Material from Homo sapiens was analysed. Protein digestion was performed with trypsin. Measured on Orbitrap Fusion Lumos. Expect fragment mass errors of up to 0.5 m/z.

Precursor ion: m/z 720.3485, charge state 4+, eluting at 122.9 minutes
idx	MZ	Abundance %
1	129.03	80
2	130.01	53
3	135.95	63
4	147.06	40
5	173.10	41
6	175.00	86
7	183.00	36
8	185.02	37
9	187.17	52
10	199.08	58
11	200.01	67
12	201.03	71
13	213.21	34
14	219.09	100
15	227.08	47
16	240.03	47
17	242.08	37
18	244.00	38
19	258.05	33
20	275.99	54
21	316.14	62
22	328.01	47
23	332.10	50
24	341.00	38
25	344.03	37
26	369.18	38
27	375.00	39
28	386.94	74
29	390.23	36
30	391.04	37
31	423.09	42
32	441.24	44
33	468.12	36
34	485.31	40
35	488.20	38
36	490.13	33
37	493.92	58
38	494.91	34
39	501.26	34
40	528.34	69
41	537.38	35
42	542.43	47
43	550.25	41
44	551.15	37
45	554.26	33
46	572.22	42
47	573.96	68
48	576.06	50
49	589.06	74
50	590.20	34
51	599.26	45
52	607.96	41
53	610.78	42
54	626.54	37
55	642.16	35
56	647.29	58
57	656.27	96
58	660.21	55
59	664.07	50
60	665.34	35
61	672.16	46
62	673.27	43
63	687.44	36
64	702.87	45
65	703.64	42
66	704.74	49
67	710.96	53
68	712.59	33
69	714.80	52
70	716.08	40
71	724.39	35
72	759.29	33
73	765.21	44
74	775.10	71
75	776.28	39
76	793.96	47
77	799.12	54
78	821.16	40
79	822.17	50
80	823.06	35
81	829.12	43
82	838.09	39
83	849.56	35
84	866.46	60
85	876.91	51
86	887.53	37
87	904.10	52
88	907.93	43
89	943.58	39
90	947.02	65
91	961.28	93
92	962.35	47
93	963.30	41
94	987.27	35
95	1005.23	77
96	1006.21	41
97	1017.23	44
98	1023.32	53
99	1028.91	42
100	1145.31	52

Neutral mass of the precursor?
First m/z − 1.00728, then × 4: 2877.365 Da.

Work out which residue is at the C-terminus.
K, that is, lysine.

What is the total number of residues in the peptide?
A total of 27 residues.

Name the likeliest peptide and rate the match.
KEELGELFAQVPSMGEEGGDADLSIEK
Probability correct: 0.99
Not ruled out: n/a

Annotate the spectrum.
275.99 y(2), 589.06 y(5), 775.10 y(7), 947.02 y(9), 660.21 y(13)++, 386.94 b(3), 799.12 b(7), 1017.23 b(9), 714.80 b(13)++, 1145.31 b(10) or b(22)++, 590.20 y(5) 13C, 776.28 y(7) 13C

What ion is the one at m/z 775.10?
m/z 775.10 is labelled y(7), which refers to the last 7 residues (ADLSIEK), charge 1+.

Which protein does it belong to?
Spectrin beta chain, erythrocytic (SPTB, P11277), residues 1432 to 1458.

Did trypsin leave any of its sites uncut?
The peptide has 1, after K1.

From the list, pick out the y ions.
y2, y5, y7, y9 and y13.